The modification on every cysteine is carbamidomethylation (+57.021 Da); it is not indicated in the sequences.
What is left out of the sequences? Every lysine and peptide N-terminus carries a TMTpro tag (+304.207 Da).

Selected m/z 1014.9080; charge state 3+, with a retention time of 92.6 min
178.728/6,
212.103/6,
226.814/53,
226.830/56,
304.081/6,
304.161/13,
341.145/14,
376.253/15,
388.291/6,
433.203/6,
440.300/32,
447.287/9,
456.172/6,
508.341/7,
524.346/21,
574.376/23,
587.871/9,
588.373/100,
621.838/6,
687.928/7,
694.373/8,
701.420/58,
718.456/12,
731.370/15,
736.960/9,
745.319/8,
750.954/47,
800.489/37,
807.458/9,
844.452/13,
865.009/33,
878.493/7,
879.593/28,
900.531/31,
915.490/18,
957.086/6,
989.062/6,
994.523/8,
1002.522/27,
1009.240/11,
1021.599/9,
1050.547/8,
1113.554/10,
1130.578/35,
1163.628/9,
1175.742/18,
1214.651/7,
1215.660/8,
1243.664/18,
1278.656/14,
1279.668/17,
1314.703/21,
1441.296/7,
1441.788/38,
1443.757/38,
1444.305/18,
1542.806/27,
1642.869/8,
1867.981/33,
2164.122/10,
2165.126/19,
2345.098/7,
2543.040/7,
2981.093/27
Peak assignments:
mz,ion
304.16,y2
376.25,b1
433.20,y3
440.30,b3++
447.29,b2
524.35,b5++
588.37,b6++
701.42,b8++
731.37,y6
750.95,b9++
800.49,b10++
844.45,y7
865.01,b11++
879.59,b3
900.53,b12++
915.49,y8
1002.52,y9
1009.24,precursor-NH3+++
1113.55,y10-NH3
1130.58,y10
1175.74,b6
1243.66,y11
1314.70,y12
1443.76,y13
1542.81,y14
1867.98,y17
2164.12,y20
2165.13,y20 iso1
Shortlist: {"AAKPAQPEVVEALQSALNALEER": "firm, 99%"}
Modified residues: only the fixed ones
Elemental formula: C121[13C]14H226N32[15N]4O42
Matched intensity: 62%
Backbone bonds with an ion: 17 of 22

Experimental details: Peptides were produced with trypsin as the protease. These spectra were measured on Orbitrap Fusion Lumos.